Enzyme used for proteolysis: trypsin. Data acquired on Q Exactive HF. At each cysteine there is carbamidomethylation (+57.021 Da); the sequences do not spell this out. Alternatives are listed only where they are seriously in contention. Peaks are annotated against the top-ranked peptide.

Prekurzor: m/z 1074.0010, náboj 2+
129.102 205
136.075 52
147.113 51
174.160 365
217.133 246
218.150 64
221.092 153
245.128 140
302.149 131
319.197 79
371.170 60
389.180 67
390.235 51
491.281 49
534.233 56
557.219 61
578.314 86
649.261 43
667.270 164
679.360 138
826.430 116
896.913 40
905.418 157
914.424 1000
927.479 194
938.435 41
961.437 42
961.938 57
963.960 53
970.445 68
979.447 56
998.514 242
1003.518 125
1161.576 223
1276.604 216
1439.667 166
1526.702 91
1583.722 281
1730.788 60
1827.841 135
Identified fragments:
ion	m/z
y1+	147.113
y2+	218.150
y3+	319.197
y4+	390.235
y5+	491.281
y6+	578.314
y7+	679.360
y8+	826.430
y9+	927.479
y10+	998.514
y11+	1161.576
y12+	1276.604
y13+	1439.667
y14+	1526.702
y15+	1583.722
y16+	1730.788
y17+	1827.841
y17++	914.424
y18++	963.960
b2+	221.092
y1-H2O+	129.102
y17-H2O++	905.418
b3-H2O+	302.149
internal PF-CO	217.133
internal PF	245.128
internal PFGS	389.180
internal PFGSYD	667.270
imm. Y	136.075
Candidates:
1. YGVPFGSYDYATFTSTATAK (0.99)
Chemical formula: C100H139N21O32
Calculated mass: 2145.9895 Da
Backbone bonds with an ion: 18 of 19
Neutral mass: 2145.987 Da
Residues whose order the peaks leave open: Y1-G2